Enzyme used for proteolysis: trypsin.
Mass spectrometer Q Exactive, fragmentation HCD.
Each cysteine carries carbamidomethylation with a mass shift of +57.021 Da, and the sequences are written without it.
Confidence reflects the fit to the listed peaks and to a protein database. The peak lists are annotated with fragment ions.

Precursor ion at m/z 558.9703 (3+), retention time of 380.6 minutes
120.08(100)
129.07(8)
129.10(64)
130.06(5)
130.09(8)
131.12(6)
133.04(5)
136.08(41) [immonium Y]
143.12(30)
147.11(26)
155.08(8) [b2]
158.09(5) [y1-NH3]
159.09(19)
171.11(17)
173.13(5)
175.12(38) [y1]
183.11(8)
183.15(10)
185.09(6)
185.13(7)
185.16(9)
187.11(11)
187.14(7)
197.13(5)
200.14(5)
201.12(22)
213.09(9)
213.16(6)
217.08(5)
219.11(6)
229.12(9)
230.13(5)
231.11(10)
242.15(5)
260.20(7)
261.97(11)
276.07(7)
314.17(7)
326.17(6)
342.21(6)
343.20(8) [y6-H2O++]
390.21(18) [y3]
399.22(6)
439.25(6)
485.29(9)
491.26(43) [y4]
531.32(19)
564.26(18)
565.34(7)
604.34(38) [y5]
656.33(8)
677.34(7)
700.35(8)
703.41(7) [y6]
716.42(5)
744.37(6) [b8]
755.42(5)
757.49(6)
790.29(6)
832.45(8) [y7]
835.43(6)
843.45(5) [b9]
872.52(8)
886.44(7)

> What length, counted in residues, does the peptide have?
16 residues long.

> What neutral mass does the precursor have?
Take the m/z, subtract 1.00728, multiply what remains by 3, and you get 1673.889 Da.

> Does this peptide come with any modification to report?
None.

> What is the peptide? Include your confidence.
GPGNAAYLVEVLTTNR
Estimated probability: 90%
Not ruled out: none

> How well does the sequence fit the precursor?
Calc. m/z 558.9652, error +9.2 ppm.

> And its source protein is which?
Transcriptional regulatory protein (TRIADDRAFT_50096, B3RTD7, Trichoplax adhaerens), residues 91 to 106.

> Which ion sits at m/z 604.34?
m/z 604.34 corresponds to y5, i.e. the last 5 residues (LTTNR), charge 1+.

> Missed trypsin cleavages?
No, none.